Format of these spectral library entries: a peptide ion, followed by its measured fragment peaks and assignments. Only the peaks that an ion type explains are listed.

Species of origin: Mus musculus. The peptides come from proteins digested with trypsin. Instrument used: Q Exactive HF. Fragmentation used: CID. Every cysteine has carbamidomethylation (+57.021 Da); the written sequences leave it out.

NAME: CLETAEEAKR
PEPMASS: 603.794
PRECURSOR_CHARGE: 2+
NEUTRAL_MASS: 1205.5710
ProductMz;Relative intensity %;Annotation
246.1265;27.1;a2
274.1205;11.2;b2
374.2524;6.1;y3
375.1664;2.1;a3
385.1505;1.9;b3-H2O
403.1655;20.9;b3
467.2363;3.1;y8^2
485.2889;2.5;y4-H2O
486.2052;4.6;b4-H2O
503.2960;11.0;y4
504.2136;5.3;b4
523.7778;3.3;y9^2
557.2393;6.6;b5-H2O
594.7859;7.5;prec-H2O^2
614.3217;1.7;y5-H2O
632.3349;24.6;y5
685.3592;5.7;y6-H2O
686.3531;3.7;y6-NH3
703.3743;41.7;y6
786.4055;7.6;y7-H2O
804.4216;71.4;y7
915.4561;19.8;y8-H2O
916.4324;1.5;y8-NH3
933.4645;100.0;y8
1046.5503;5.8;y9
1206.5776;74.4;prec
//
How sure: very high

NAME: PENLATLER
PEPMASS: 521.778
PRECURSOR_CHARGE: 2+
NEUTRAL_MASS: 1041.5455
ProductMz;Relative intensity %;Annotation
199.1079;3.1;a2
227.1003;6.7;b2
341.1453;31.4;b3
400.2214;4.0;y3-NH3
417.2474;10.5;y3
426.2362;13.3;a4
454.2362;7.8;b4
518.2938;31.9;y4
525.2706;10.2;b5
572.3106;3.1;y5-NH3
589.3306;86.9;y5
685.3834;5.2;y6-NH3
702.4168;36.2;y6
799.4354;6.2;y7-NH3
816.4581;100.0;y7
927.4884;14.6;y8-H2O
928.4791;13.9;y8-NH3
945.5010;67.4;y8
1042.5472;62.8;prec
//
How sure: very high